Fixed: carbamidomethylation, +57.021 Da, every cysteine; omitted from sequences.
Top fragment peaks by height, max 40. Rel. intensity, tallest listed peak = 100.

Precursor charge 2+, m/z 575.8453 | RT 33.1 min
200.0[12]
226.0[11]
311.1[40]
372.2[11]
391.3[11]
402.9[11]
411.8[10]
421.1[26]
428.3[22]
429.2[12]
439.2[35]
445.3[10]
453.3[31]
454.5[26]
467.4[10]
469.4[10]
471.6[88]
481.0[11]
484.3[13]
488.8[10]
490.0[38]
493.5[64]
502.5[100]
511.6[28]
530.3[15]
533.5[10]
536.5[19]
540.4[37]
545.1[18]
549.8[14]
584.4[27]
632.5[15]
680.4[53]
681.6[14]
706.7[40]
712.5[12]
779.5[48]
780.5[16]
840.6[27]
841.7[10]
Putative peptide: ATAKVIKKYE 0.99
Molecular formula: C53H91N13O15
Monoisotopic mass: 1149.6758 Da
Precursor mass error: +0.2 ppm
Protein match: Probable UTP--glucose-1-phosphate uridylyltransferase (fyu1, P78811)
Position in protein: 172-181
Species: Schizosaccharomyces pombe
Order not fixed by the main ion series: A3-K4
Peak labels:
200.0[12] ?
226.0[11] ?
311.1[40] y2+
372.2[11] b4+
391.3[11] ?
402.9[11] ?
411.8[10] ?
421.1[26] ?
428.3[22] ?
429.2[12] ?
439.2[35] y3+
445.3[10] ?
453.3[31] b5-H2O+
454.5[26] ?
467.4[10] ?
469.4[10] ?
471.6[88] ?
481.0[11] ?
484.3[13] ?
488.8[10] ?
490.0[38] y8++
493.5[64] ?
502.5[100] b9++
511.6[28] ?
530.3[15] ?
533.5[10] ?
536.5[19] ?
540.4[37] y9++
545.1[18] ?
549.8[14] ?
584.4[27] b6+
632.5[15] ?
680.4[53] y5+
681.6[14] y5+ 13C
706.7[40] ?
712.5[12] b7+
779.5[48] y6+
780.5[16] y6+ 13C
840.6[27] b8+
841.7[10] b8+ 13C

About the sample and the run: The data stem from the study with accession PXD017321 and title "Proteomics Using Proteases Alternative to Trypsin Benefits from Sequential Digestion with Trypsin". Biological source: Schizosaccharomyces pombe OY26. Conditions of this sample: strain: oy26; material: whole cell lysate; extract: in-gel digest with GluC. Cleaved with Glu-C. Spectra were acquired by CID fragmentation; the instrument was LTQ Orbitrap Elite. Expect fragment mass errors of up to 0.5 m/z.